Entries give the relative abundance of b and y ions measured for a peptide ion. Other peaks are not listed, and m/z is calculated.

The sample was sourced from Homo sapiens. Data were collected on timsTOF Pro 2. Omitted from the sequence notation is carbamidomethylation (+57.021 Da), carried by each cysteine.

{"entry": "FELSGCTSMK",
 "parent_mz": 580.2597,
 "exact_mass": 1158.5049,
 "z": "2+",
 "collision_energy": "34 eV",
 "MZ": [277.118, 365.185, 390.202, 466.233, 477.234, 626.264, 683.285, 770.317, 883.401, 1012.444, 1013.407],
 "rel_int": [34, 17, 31, 11, 17, 20, 44, 83, 100, 35, 12],
 "ann": ["b2", "y3", "b3", "y4", "b4", "y5", "y6", "y7", "y8", "y9", "b9"]}

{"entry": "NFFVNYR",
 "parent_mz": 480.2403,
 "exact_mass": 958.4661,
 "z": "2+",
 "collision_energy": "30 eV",
 "MZ": [338.182, 409.187, 452.225, 551.294, 698.362, 845.430],
 "rel_int": [65, 36, 41, 100, 52, 5],
 "ann": ["y2", "b3", "y3", "y4", "y5", "y6"]}

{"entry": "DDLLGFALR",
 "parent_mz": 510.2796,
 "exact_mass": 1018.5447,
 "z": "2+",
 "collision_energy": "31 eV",
 "MZ": [231.061, 344.145, 359.240, 457.229, 506.309, 563.330, 676.414, 789.498],
 "rel_int": [11, 8, 10, 8, 5, 100, 36, 14],
 "ann": ["b2", "b3", "y3", "b4", "y4", "y5", "y6", "y7"]}

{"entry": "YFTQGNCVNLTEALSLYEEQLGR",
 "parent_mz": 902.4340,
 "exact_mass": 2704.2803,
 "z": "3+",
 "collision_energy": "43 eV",
 "MZ": [311.139, 345.224, 366.188, 412.187, 447.719, 473.283, 504.261, 540.245, 547.777, 597.267, 602.326, 604.320, 711.310, 731.368, 811.425, 871.340, 894.432, 970.409, 1007.516, 1055.018, 1084.452, 1094.548, 1197.536, 1207.632, 1271.616, 1278.669, 1298.583, 1407.711, 1427.626, 1498.663],
 "rel_int": [13, 24, 28, 10, 15, 2, 14, 21, 17, 21, 41, 16, 29, 43, 4, 12, 100, 30, 72, 17, 15, 54, 28, 4, 12, 12, 6, 10, 8, 11],
 "ann": ["b2", "y3", "y6^2", "b3", "y7^2", "y4", "y8^2", "b4", "y9^2", "b5", "y5", "y10^2", "b6", "y6", "y14^2", "b7", "y7", "b8", "y8", "y18^2", "b9", "y9", "b10", "y10", "y22^2", "y11", "b11", "y12", "b12", "b13"]}

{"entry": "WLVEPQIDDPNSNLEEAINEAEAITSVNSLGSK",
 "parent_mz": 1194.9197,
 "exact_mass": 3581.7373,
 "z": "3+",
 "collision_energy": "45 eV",
 "MZ": [528.282, 605.325, 704.394, 866.477, 892.473, 1005.557, 1076.595, 1096.531, 1205.637],
 "rel_int": [7, 41, 51, 45, 100, 19, 35, 33, 31],
 "ann": ["b4", "y6", "y7", "b7", "y9", "y10", "y11", "b9", "y12"]}

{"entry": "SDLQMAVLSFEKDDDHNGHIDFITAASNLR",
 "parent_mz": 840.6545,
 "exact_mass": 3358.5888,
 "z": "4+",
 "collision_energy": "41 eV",
 "MZ": [444.209, 554.293, 560.315, 575.249, 631.352, 646.286, 732.400, 790.369, 833.426, 845.484, 992.552, 1005.967, 1107.579, 1251.586, 1579.731],
 "rel_int": [45, 52, 57, 65, 100, 81, 52, 67, 7, 41, 38, 74, 61, 63, 7],
 "ann": ["b4", "y10^2", "y5", "b5", "y6", "b6", "y7", "b14^2", "y15^2", "y8", "y9", "y18^2", "y10", "y22^2", "b14"]}

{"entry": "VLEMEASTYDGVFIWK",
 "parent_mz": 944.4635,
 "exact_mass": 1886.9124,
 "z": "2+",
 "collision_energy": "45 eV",
 "MZ": [333.192, 473.243, 593.345, 602.285, 673.323, 749.434, 1027.525, 1196.514, 1286.642],
 "rel_int": [90, 81, 83, 75, 100, 68, 78, 65, 100],
 "ann": ["y2", "b4", "y4", "b5", "b6", "y6", "y8", "b11", "y11"]}

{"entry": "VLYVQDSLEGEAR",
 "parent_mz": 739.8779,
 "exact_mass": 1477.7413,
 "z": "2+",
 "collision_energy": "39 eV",
 "MZ": [246.156, 376.223, 432.220, 475.292, 561.263, 603.350, 674.347, 718.377, 761.379, 876.406, 918.493, 1004.464, 1047.536, 1103.533, 1104.557, 1233.600, 1266.596, 1379.680],
 "rel_int": [67, 68, 51, 56, 40, 24, 55, 25, 65, 47, 28, 100, 21, 60, 30, 37, 34, 21],
 "ann": ["y2", "b3", "y4", "b4", "y5", "b5", "y6", "b6", "y7", "y8", "b8", "y9", "b9", "y10", "b10", "b11", "y11", "y12"]}

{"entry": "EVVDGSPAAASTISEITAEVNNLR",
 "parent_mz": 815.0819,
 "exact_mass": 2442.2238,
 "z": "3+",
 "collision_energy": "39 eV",
 "MZ": [328.187, 402.246, 500.235, 516.289, 587.267, 615.357, 744.400, 755.357, 815.437, 826.394, 897.431, 916.485, 928.989, 972.505, 984.463, 1029.569, 1058.529, 1085.511, 1158.611, 1198.595, 1245.643, 1358.727],
 "rel_int": [52, 41, 38, 49, 27, 100, 13, 52, 71, 40, 54, 86, 49, 51, 38, 47, 34, 38, 27, 14, 19, 16],
 "ann": ["b3", "y3", "b5", "y4", "b6", "y5", "y6", "b8", "y7", "b9", "b10", "y8", "y18^2", "y19^2", "b11", "y9", "y21^2", "b12", "y10", "b13", "y11", "y12"]}

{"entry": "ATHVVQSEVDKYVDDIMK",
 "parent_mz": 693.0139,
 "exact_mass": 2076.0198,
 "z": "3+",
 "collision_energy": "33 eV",
 "MZ": [391.237, 506.264, 508.288, 613.310, 621.291, 677.832, 720.360, 723.378, 785.377, 786.389, 834.911, 843.902, 852.421, 883.423, 884.445, 900.444, 951.489, 1194.611],
 "rel_int": [71, 42, 60, 100, 22, 98, 62, 24, 68, 9, 95, 72, 96, 84, 88, 58, 48, 9],
 "ann": ["y3", "y4", "b5", "y10^2", "y5", "y11^2", "y6", "b7", "y13^2", "b14^2", "y14^2", "b15^2", "b8", "y7", "y15^2", "b16^2", "b9", "b11"]}

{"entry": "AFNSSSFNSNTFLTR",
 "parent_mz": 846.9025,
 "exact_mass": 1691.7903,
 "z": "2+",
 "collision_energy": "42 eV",
 "MZ": [276.167, 333.156, 389.251, 420.188, 507.220, 536.319, 594.252, 637.367, 741.320, 751.410, 838.442, 855.363, 942.395, 952.485, 1056.438, 1099.553, 1157.486, 1186.585, 1273.617, 1360.649, 1417.638, 1474.692],
 "rel_int": [49, 48, 47, 62, 24, 100, 46, 33, 33, 34, 85, 24, 24, 57, 27, 48, 17, 34, 38, 23, 13, 44],
 "ann": ["y2", "b3", "y3", "b4", "b5", "y4", "b6", "y5", "b7", "y6", "y7", "b8", "b9", "y8", "b10", "y9", "b11", "y10", "y11", "y12", "b13", "y13"]}

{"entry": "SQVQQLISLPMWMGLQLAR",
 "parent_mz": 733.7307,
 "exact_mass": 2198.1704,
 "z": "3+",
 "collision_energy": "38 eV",
 "MZ": [315.166, 443.225, 487.299, 571.283, 600.383, 601.812, 657.404, 684.367, 788.445, 797.452, 884.484, 974.524, 997.568, 1094.620, 1105.565, 1202.617],
 "rel_int": [35, 37, 28, 24, 20, 63, 100, 33, 76, 33, 22, 34, 31, 11, 25, 22],
 "ann": ["b3", "b4", "y4", "b5", "y5", "y10^2", "y6", "b6", "y7", "b7", "b8", "y8", "b9", "b10", "y9", "y10"]}

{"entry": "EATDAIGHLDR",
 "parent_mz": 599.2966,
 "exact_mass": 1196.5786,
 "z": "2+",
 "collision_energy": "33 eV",
 "MZ": [403.230, 488.199, 540.289, 597.310, 601.283, 710.394, 781.432, 896.458, 997.506, 1023.474],
 "rel_int": [68, 20, 83, 100, 100, 37, 60, 51, 48, 16],
 "ann": ["y3", "b5", "y4", "y5", "b6", "y6", "y7", "y8", "y9", "b10"]}

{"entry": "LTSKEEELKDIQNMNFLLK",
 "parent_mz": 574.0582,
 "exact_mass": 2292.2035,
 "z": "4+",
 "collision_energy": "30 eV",
 "MZ": [260.197, 504.271, 520.349, 529.790, 559.309, 587.304, 634.392, 682.374, 707.875, 764.896, 765.433, 817.394, 879.476, 887.438, 930.478, 932.480, 996.527, 1017.514, 1058.573, 1235.645],
 "rel_int": [64, 55, 14, 38, 54, 42, 100, 77, 50, 89, 26, 25, 43, 42, 58, 17, 47, 39, 9, 37],
 "ann": ["y2", "y8^2", "y4", "b9^2", "b5", "b10^2", "y5", "y11^2", "b12^2", "b13^2", "y6", "b7", "y7", "b15^2", "b8", "y15^2", "y16^2", "b17^2", "b9", "y10"]}